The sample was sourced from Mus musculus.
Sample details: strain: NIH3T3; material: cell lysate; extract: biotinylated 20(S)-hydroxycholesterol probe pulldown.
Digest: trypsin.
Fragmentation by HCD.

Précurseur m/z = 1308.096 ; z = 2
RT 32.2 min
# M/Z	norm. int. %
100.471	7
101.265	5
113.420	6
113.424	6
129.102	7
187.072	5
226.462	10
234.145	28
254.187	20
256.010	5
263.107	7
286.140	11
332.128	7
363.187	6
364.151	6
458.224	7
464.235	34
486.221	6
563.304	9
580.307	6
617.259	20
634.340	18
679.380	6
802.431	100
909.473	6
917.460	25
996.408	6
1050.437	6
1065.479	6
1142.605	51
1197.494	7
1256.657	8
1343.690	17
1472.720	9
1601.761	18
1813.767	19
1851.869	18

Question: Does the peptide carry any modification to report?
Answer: Nope.

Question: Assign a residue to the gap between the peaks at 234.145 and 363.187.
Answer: A gap of 129.042 fits glutamate (E), residue mass 129.043.

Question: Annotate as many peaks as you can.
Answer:
129.10 y1-H2O+
187.07 b2+
234.15 y2+
286.14 b3+
332.13 int AEM
363.19 y3+
458.22 a5+
464.24 y4+
486.22 b5+
563.30 y5+
580.31 int PKDPAA
617.26 b6+
634.34 y6+
802.43 y8+
917.46 y9+
996.41 b9-H2O+
1065.48 y19++
1142.61 y11+
1256.66 y12+
1343.69 y13+
1472.72 y14+
1601.76 y15+
1813.77 b16+
1851.87 y17+

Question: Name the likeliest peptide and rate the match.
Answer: GEVAEMFSYEESNPKDPAAVTESK (0.99)